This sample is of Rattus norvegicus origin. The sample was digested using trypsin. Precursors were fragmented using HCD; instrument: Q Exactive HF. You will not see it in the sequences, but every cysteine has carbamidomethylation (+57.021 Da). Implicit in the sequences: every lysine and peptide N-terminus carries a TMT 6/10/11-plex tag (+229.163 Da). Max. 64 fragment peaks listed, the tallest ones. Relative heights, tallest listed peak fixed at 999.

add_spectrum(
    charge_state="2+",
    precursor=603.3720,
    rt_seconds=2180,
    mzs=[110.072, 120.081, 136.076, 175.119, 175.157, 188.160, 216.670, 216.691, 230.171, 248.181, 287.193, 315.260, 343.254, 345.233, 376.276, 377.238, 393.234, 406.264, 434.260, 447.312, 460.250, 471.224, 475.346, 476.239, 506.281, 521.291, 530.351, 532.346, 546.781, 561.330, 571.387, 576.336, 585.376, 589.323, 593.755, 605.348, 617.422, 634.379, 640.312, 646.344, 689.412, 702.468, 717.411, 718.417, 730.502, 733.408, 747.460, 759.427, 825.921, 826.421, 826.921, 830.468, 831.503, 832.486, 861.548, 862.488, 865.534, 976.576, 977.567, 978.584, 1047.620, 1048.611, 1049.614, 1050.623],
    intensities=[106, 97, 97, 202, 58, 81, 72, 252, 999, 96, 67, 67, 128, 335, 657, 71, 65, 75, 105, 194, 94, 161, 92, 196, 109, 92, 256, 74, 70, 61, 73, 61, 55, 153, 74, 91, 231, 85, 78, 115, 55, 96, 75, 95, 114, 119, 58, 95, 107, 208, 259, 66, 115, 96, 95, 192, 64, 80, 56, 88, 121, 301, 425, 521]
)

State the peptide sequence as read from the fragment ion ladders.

Since the precursor at m/z 603.3720 has charge 2+, its neutral mass is 1204.729 Da.

y ions, from the C-terminus, starting at water plus a proton (19.018):
y1 376.276: +357.258 = K(+229.16)
y2 447.312: +71.036 = A
y4 617.422: +170.110 = maybe A + V, or G + L/I; order not shown
y5 730.502: +113.080 = L/I
y6 861.548: +131.046 = M
What is left from the last y ion to MH+: 344.19 = D with the terminal +229.16

b ions, from the N-terminus, starting at a proton (1.007):
b2 476.239: +475.232 = maybe D + M, after taking off the terminal +229.16; order not shown
b3 589.323: +113.084 = L/I
b4 646.344: +57.021 = G
b5 759.427: +113.083 = L/I
b6 830.468: +71.041 = A
From the last b ion to the whole peptide (MH+, less water): 357.26 = K(+229.16)

The spectrum is assigned to DMIGIAK, calculated mass 1204.726 Da. Telling L from I takes more than these masses.

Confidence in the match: almost certain
Peaks accounted for: 230.171 = whole tag | 376.276 = y_1 | 447.312 = y_2 | 476.239 = b_2 | 561.330 = a_3 | 589.323 = b_3 | 617.422 = y_4 | 646.344 = b_4 | 730.502 = y_5 | 759.427 = b_5 | 830.468 = b_6 | 861.548 = y_6